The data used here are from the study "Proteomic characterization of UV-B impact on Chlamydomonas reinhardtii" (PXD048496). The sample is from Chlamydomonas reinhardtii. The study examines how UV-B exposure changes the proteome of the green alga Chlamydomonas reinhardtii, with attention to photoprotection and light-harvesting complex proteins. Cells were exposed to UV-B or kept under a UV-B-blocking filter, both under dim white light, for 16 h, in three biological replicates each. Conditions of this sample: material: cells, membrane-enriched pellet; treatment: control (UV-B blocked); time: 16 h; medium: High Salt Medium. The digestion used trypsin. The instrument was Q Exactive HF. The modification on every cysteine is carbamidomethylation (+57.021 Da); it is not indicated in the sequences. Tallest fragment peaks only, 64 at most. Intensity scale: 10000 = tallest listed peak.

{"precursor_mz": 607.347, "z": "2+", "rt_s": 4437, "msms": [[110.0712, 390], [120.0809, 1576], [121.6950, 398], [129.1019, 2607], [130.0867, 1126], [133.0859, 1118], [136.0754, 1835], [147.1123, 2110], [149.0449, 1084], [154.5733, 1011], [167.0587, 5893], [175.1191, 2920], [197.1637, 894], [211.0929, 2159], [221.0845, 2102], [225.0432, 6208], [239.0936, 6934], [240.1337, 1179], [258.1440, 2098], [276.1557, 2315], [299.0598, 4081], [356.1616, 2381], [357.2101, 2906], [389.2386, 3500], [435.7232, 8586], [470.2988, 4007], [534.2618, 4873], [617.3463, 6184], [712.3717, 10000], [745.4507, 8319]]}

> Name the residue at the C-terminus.
K, lysine.

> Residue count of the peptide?
Its length is 10 residues.

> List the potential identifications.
{"[Gln->pyro-Glu]-QMIIKDILEK": "secure"}

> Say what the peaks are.
712.37,b6
745.45,y6
617.35,y5
470.30,int. IIKD
389.24,y3
357.21,int. IKD
129.10,y1-H2O
356.16,b3
276.16,y2
147.11,y1
258.14,y2-H2O
130.09,y1-NH3

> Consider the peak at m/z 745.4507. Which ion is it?
Identity of m/z 745.4507: y6 - the last 6 residues (KDILEK), charge 1+.

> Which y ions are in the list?
y1, y2, y3, y5 and y6.

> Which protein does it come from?
Small ribosomal subunit protein uS2c (rps2-1, O47027), residues 446 to 455 (not unique: other genes encoding it, 1).